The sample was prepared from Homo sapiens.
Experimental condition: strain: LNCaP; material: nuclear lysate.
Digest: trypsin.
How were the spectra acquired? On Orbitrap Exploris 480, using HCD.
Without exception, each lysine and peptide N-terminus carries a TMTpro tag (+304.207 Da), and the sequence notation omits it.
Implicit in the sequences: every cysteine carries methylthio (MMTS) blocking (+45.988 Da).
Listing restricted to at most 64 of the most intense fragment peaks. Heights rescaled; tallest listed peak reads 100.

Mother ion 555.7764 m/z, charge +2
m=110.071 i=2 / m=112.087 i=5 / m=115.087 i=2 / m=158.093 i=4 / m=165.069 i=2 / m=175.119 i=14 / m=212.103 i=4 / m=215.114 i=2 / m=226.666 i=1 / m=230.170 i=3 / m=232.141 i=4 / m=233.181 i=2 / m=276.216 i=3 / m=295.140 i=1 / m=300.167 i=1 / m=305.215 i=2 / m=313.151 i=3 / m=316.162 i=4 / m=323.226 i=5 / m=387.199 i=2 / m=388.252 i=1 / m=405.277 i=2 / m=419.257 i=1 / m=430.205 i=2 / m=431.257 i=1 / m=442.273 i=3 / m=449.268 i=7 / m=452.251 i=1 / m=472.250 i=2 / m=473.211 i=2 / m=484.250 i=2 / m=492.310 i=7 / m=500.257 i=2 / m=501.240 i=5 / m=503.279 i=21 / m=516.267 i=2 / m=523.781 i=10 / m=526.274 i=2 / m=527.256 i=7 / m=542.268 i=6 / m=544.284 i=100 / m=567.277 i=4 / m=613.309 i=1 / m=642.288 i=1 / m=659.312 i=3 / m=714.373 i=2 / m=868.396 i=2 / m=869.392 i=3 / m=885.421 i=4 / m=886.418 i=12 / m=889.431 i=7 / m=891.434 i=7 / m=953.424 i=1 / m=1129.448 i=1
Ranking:
1) M(+15.99)DPNTGR	95%
Share of listed intensity explained: 65%
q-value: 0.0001
Protein's organism: Homo sapiens
Neutral mass: 1109.538 Da
Residues the ladder does not order: P3-T5
Annotation: y5 (544.284) | b2-CH4SO (503.279) | y1 (175.119) | parent-CH4SO^2+ (523.781) | y5-NH3 (527.256) | imm R-NH3 (112.087) | y1-NH3 (158.093) | int. PN (212.103) | y3-NH3 (316.162) | y2 (232.141) | b2 (567.277) | int. PNT (313.151) | y6 (659.312) | cleaved tag (305.215) | y4-NH3 (430.205) | b4-CH4SO (714.373) | y2-NH3 (215.114) | y5-H2O (526.274) | b1 (452.251) | y6-NH3 (642.288) | int. PNT-H2O (295.140)